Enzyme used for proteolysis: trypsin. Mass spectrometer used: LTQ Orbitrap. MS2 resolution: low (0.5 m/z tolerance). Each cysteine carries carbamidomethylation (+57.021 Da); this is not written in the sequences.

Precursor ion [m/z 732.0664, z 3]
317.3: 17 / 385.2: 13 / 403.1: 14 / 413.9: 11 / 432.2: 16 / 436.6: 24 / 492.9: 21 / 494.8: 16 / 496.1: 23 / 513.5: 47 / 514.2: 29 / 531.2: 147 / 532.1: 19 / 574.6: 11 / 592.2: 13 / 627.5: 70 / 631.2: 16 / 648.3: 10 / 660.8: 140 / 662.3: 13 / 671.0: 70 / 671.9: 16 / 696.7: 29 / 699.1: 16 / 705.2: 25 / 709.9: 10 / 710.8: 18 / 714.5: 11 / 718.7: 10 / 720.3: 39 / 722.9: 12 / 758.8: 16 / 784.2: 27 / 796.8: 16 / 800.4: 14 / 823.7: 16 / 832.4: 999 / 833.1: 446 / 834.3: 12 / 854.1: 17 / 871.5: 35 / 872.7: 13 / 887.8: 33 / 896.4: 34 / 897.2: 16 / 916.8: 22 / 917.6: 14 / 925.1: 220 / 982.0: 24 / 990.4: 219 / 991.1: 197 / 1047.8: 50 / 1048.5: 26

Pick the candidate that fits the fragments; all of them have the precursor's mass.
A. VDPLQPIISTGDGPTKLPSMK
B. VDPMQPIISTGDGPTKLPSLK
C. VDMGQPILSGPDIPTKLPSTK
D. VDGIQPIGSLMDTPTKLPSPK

Answer: C
A count of matched b and y ions gives 3 for A, 3 for B, 15 for C and 5 for D.

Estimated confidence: near certain
Labelled peaks: 492.9: y9++ | 531.2: b5+ | 532.1: b5+ isotope | 627.5: y12++ | 660.8: y19+++ | 671.0: y13++ | 784.2: y15++ | 832.4: y16++ | 871.5: y8+ | 872.7: y8+ isotope | 896.4: y17++ | 925.1: y18++ | 990.4: y19++